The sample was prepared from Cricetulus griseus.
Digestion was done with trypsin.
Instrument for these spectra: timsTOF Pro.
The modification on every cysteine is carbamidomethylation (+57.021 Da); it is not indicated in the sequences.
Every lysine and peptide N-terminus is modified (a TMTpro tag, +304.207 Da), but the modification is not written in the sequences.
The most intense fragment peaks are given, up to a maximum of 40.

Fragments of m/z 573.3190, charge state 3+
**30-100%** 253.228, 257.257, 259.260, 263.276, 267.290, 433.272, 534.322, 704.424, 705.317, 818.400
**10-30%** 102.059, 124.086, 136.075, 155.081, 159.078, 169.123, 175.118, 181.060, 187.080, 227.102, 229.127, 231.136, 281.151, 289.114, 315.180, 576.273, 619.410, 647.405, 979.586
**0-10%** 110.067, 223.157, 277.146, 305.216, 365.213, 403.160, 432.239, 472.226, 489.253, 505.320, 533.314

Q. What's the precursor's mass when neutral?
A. Evaluating 3 × (m/z − 1.00728) gives 1716.935 Da.

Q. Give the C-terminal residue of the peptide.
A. That is arginine (R).

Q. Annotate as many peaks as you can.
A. 175.118 y1, 576.273 y6, 705.317 y7, 818.400 y8, 433.272 b1, 534.322 b2, 647.405 b3, 704.424 b4, 229.127 y2-NH3, 619.410 a3, 305.216 tag ion

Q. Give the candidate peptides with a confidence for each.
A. QTLGPVLESGGEAR (99%)